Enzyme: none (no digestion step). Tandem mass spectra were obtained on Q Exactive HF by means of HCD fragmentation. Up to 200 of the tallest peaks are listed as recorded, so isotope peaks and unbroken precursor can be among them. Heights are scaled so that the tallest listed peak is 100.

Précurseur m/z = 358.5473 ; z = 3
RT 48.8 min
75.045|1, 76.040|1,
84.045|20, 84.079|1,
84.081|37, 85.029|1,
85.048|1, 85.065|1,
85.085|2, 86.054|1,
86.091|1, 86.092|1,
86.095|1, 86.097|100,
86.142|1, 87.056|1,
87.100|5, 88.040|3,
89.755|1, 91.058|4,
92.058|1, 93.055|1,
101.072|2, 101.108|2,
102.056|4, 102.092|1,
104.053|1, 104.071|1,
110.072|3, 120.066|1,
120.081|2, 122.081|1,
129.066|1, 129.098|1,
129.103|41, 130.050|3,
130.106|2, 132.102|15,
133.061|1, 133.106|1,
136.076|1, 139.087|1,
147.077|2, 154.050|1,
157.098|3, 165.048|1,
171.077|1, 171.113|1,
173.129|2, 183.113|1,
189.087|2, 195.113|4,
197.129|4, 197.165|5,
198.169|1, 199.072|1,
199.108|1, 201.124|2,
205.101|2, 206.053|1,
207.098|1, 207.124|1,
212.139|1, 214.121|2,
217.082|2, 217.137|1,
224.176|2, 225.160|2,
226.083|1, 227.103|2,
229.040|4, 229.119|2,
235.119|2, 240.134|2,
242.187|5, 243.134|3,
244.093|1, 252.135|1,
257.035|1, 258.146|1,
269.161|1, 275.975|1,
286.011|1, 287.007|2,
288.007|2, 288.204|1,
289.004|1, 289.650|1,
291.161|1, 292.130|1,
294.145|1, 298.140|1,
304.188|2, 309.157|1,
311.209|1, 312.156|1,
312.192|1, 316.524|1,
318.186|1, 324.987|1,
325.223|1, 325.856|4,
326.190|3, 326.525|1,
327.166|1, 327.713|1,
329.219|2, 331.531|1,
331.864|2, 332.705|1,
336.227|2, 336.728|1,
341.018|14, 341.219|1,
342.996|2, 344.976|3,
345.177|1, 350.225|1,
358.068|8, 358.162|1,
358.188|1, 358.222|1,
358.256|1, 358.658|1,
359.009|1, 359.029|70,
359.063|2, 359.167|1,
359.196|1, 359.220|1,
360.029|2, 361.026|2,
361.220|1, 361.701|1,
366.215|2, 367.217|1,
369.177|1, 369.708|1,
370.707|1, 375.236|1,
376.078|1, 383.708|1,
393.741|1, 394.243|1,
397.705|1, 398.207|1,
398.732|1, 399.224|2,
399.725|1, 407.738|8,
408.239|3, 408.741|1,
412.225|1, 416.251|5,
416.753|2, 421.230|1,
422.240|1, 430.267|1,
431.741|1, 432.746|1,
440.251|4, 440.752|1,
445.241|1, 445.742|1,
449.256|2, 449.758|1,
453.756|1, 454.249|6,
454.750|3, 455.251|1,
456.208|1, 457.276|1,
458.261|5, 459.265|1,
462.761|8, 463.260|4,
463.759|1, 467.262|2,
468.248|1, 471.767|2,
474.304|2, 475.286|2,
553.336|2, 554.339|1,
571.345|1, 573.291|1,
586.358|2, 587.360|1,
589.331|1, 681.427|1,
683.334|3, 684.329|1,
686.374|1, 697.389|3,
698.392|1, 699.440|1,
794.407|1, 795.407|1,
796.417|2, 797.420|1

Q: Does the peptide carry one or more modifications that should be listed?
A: The answer is no.

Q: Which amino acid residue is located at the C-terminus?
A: Leucine or isoleucine [L/I].

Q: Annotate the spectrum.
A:
y1 +L 132.102
b2 +KL 242.187
b3 +S 329.219
b4 +E 458.261
b5 +K 586.358
b6 +I 699.440
b6(2+) 350.225
b7(2+) +D 407.738
b8(2+) +Q 471.767
y2-NH3 243.134
b2-H2O 224.176
b2-NH3 225.160
b3-H2O 311.209
b3-NH3 312.192
b4-H2O 440.251
b6-H2O 681.427
b6-H2O(2+) 341.219
b7-H2O(2+) 398.732
b7-NH3(2+) 399.224
b8-H2O(2+) 462.761
a1 101.108
a4 430.267
int SEK-H2O 327.166
int SEK 345.177
immonium E-H2O 84.045
immonium K-NH3 84.081
immonium L/I 86.097
immonium D 88.040
immonium Q 101.072
immonium E 102.056
immonium L/I+i 87.100
y1+i 133.106
b7-NH3(2+)+i 399.725
b7(2+)+i 408.239
b7(2+)+2i 408.741
b4+i 459.265
b8-H2O(2+)+i 463.260
b8-H2O(2+)+2i 463.759
b5+i 587.360

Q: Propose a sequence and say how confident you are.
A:
* KLSEKIDQL: almost certain

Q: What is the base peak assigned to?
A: At m/z 86.097 the ion is immonium L/I, which denotes the immonium ion of leucine or isoleucine.

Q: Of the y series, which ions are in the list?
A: y1.

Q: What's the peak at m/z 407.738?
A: m/z 407.738 = b7(2+); the first 7 residues (KLSEKID), charge 2+.

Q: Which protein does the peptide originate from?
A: E3 ubiquitin-protein ligase TRAF7 (TRAF7, Q6Q0C0), residues 321 to 329.